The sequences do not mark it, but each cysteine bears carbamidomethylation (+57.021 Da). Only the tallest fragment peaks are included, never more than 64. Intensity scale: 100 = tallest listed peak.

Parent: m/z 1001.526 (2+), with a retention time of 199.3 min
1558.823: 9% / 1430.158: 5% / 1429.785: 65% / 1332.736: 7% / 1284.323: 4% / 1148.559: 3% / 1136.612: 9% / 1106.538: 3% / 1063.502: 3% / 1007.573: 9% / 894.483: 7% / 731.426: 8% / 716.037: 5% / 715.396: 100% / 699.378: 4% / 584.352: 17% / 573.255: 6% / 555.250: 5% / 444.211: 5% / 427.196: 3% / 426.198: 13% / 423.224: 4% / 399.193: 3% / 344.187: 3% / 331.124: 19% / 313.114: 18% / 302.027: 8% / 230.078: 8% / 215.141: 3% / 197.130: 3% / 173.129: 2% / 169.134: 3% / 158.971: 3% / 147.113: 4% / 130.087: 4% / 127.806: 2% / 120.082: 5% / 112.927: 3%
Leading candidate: DNTLEPPVELYFPAQLR
How sure: 90%
Also possible: none
Modified residues: none | Cleavages seen: 10 of 16 | Organism: Homo sapiens | Measured neutral mass: 2001.037 Da | Order taken from the database: D1-N2, P7-V8, P13-R17
What each peak is: 120.082 is F immonium | 169.134 is internal PV-CO | 197.130 is internal PV | 215.141 is internal TL | 230.078 is b2+ | 313.114 is b3-H2O+ | 331.124 is b3+ | 423.224 is internal EPPV | 426.198 is b4-H2O+ | 444.211 is b4+ | 555.250 is b5-H2O+ | 573.255 is b5+ | 584.352 is y5+ | 699.378 is internal PPVELY | 715.396 is y12++ | 731.426 is y6+ | 894.483 is y7+ | 1007.573 is y8+ | 1136.612 is y9+ | 1332.736 is y11+ | 1429.785 is y12+ | 1558.823 is y13+

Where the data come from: Taxonomy: Homo sapiens. The sample: run type: pooled QC; method: Q Exactive HF-X, label-free data-dependent acquisition, unfractionated. The protein sample was treated with trypsin for digestion. The technique used to fragment the peptides was HCD.